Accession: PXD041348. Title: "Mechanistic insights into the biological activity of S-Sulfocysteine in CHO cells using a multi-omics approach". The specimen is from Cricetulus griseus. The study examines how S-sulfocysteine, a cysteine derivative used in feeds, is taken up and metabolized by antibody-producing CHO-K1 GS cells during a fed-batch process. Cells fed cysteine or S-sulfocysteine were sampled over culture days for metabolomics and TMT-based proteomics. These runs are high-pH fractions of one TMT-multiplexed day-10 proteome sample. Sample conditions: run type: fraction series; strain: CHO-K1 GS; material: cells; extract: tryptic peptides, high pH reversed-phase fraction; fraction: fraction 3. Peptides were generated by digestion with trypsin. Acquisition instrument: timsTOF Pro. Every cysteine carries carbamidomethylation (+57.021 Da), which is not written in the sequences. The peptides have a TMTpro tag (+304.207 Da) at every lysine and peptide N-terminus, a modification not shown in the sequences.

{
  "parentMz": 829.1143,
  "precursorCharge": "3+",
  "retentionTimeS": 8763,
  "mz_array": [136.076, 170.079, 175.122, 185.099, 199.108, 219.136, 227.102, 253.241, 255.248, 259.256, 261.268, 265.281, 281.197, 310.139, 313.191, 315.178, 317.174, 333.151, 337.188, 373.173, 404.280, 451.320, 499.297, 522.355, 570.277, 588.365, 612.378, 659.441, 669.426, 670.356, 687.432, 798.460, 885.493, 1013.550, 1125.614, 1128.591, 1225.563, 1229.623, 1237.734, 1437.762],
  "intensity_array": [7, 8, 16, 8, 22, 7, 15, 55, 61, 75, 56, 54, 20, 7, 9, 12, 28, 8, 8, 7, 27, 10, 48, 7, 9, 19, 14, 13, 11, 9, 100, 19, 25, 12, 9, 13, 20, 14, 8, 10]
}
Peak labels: y1 at 175.122 | b1 at 404.280 | y5 at 499.297 | int. PETEL at 570.277 | b3 at 588.365 | y6 at 612.378 | a4 at 659.441 | b4-H2O at 669.426 | b4 at 687.432 | y7 at 798.460 | y8 at 885.493 | y9 at 1013.550 | b8-H2O at 1125.614 | y10 at 1128.591 | y11 at 1229.623
Ranking:
1. VPSVPETELTDQSWLPAGVR - 0.99
Molecular formula: C105[13C]7H178N26[15N]2O35
Intensity explained: 40%
Bond coverage: 11 of 19
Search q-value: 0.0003